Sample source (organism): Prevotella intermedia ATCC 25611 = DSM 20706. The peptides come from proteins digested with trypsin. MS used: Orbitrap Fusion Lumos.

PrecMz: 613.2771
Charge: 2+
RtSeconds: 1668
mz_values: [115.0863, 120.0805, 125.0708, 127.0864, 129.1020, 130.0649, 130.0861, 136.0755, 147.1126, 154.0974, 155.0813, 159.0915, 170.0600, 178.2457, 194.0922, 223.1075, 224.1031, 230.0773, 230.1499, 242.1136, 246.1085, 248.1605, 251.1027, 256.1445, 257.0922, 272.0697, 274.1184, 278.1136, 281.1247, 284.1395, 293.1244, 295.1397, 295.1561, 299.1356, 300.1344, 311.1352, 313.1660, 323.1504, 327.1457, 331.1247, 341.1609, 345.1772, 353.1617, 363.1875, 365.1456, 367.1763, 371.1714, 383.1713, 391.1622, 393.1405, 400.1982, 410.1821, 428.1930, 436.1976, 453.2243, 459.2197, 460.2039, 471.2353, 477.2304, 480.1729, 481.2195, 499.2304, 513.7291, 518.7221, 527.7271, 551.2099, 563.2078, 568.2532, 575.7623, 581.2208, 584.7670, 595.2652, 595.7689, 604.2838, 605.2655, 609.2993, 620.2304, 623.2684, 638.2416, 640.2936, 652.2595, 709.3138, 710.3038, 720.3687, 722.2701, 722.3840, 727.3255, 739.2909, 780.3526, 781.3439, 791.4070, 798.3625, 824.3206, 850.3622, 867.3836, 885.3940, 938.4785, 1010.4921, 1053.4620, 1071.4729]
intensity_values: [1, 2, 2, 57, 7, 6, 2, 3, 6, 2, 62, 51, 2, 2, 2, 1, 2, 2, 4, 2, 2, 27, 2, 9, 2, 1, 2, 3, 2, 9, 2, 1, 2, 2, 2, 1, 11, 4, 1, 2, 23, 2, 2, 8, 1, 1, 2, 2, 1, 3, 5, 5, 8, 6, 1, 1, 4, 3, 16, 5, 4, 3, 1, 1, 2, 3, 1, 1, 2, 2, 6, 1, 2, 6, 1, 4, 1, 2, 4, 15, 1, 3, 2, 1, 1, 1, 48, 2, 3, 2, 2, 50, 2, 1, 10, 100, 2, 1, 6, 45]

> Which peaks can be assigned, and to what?
127.0864: a2
129.1020: y1-H2O
130.0861: y1-NH3
136.0755: imm Y
147.1126: y1
155.0813: b2
159.0915: imm W
223.1075: int(SY-CO)
230.0773: int(ND)
230.1499: y2-H2O
246.1085: int(SAS)
248.1605: y2
251.1027: int(SY)
256.1445: int(PW-CO)
274.1184: int(WS)
278.1136: int(YN)
284.1395: int(PW)
313.1660: a3
323.1504: b3-H2O
331.1247: int(NDT)
341.1609: b3
345.1772: y3-H2O
353.1617: int(PWS-H2O)
363.1875: y3
365.1456: int(SYN)
371.1714: int(PWS)
393.1405: int(YND)
400.1982: a4
410.1821: b4-H2O
428.1930: b4
459.2197: y4-H2O
460.2039: y4-NH3
471.2353: a5
477.2304: y4
480.1729: int(SYND)
481.2195: b5-H2O
499.2304: b5
527.7271: y9-NH3(2+)
568.2532: b6-H2O
575.7623: y10-H2O(2+)
584.7670: y10(2+)
623.2684: y5-NH3
640.2936: y5
709.3138: y6-H2O
710.3038: y6-NH3
727.3255: y6
780.3526: y7-H2O
781.3439: y7-NH3
798.3625: y7
867.3836: y8-H2O
885.3940: y8
1053.4620: y9-H2O
1071.4729: y9

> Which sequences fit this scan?
GPWSASYNDTK [0.99]

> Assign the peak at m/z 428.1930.
The annotation at m/z 428.1930 is b4, which stands for the first 4 residues (GPWS), charge 1+.